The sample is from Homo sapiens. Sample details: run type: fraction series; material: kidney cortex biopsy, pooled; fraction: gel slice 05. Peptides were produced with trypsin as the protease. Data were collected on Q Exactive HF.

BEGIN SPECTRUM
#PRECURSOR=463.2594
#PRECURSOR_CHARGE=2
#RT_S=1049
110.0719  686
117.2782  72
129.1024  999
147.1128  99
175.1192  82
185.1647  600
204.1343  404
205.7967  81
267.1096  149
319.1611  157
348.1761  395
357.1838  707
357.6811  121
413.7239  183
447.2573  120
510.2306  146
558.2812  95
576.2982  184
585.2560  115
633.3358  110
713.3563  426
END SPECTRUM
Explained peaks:
* 147.1128 = y1
* 204.1343 = y2
* 319.1611 = y3
* 447.2573 = y4
* 576.2982 = y5
* 713.3563 = y6
* 357.1838 = y6^2+
* 413.7239 = y7^2+
* 129.1024 = y1-18
* 348.1761 = y6-18^2+
* 185.1647 = a2
* 267.1096 = internal-HE
* 510.2306 = internal-HEKD
* 110.0719 = immonium H
Rank 1: VIHEKDGK
Assignment confidence: very strong
Could also be: none close
PTMs: none | Molecular formula: C40H68N12O13 | Error: +1.5 ppm | Explained intensity: 89% | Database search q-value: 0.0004 | Source protein: Kinectin (KTN1, Q86UP2) | Precursor neutral mass: 924.504 Da